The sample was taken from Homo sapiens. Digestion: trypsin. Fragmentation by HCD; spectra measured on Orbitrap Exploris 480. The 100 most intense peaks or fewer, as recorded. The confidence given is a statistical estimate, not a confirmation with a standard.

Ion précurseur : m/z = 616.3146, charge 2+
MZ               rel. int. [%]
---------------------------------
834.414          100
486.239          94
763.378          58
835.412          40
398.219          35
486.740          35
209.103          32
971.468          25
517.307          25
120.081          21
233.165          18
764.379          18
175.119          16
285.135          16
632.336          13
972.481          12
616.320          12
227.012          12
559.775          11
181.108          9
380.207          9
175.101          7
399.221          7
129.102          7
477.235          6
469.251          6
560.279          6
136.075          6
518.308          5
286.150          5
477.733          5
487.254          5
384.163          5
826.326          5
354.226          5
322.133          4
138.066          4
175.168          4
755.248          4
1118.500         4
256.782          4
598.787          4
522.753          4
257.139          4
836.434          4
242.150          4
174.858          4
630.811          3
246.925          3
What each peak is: y1 (175.119) | y4 (517.307) | y5 (632.336) | y6 (763.378) | y7 (834.414) | y8 (971.468) | y8^2+ (486.239) | y9^2+ (559.775) | b3 (398.219) | b4 (469.251) | y2-NH3 (286.150) | y8-H2O^2+ (477.235) | b3-H2O (380.207) | a2 (233.165) | p^2+ (616.320) | int HA-CO (181.108) | int HA (209.103) | int LQ (242.150) | int FH-CO (257.139) | int FH (285.135) | F immonium (120.081) | b3 13C (399.221) | y8-H2O^2+ 13C (477.733) | y8^2+ 13C (486.740) | y4 13C (518.308) | y9^2+ 13C (560.279) | y6 13C (764.379) | y7 13C (835.412)
Call: LFHAMDTLQR (near certain)
Modifications: none | Elemental formula: C54H86N16O15S | Calculated monoisotopic mass: 1230.6179 Da | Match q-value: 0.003 | Taxon: Homo sapiens | Observed mass: 1230.615 Da | Order not fixed by the main ion series: T7-Q9